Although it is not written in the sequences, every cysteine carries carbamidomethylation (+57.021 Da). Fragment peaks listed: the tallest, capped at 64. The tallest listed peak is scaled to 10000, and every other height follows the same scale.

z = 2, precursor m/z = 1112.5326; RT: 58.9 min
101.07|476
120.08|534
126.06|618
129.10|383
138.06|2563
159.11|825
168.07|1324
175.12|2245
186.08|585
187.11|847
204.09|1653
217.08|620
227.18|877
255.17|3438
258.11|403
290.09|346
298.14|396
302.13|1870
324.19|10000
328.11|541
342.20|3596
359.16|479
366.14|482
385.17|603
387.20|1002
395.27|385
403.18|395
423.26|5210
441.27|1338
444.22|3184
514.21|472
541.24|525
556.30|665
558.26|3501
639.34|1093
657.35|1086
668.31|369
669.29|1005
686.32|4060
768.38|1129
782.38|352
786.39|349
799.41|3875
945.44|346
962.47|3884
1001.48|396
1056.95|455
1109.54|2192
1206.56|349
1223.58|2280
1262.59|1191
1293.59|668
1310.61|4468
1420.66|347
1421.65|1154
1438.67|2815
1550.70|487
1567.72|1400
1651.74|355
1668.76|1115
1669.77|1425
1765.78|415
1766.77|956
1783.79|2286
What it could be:
#1 [Formyl]-LISVDTEQSNFYLQNGPDR: strong
Precursor mass error: +2.8 ppm
Protein: Ceruloplasmin (Cp, Q61147)
Neutral mass: 2223.051 Da
Stretches of unproven order: L1-I2, P17-D18
What each peak is:
* 101.07 = imm(Q)
* 120.08 = imm(F)
* 159.11 = SV-CO internal
* 175.12 = y1
* 187.11 = SV internal
* 217.08 = DT internal
* 227.18 = a2
* 255.17 = b2
* 258.11 = EQ internal
* 302.13 = SVD internal
* 324.19 = b3-H2O
* 342.20 = b3
* 359.16 = TEQ internal
* 387.20 = y3
* 403.18 = SVDT internal
* 423.26 = b4-H2O
* 441.27 = b4
* 444.22 = y4
* 541.24 = y5-NH3
* 556.30 = b5
* 558.26 = y5
* 639.34 = b6-H2O
* 657.35 = b6
* 668.31 = y6-H2O
* 669.29 = y6-NH3
* 686.32 = y6
* 768.38 = b7-H2O
* 782.38 = y7-NH3
* 786.39 = b7
* 799.41 = y7
* 945.44 = y8-NH3
* 962.47 = y8
* 1001.48 = b9
* 1109.54 = y9
* 1206.56 = y10-NH3
* 1223.58 = y10
* 1262.59 = b11
* 1293.59 = y11-NH3
* 1310.61 = y11
* 1420.66 = y12-H2O
* 1421.65 = y12-NH3
* 1438.67 = y12
* 1550.70 = y13-NH3
* 1567.72 = y13
* 1651.74 = y14-NH3
* 1668.76 = y14
* 1669.77 = y14 isotope
* 1765.78 = y15-H2O
* 1766.77 = y15-NH3
* 1783.79 = y15

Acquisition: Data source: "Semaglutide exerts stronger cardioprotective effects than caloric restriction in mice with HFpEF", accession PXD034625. The sample was prepared from Mus musculus. Proteins were subjected to digestion with trypsin. Precursors were fragmented using HCD.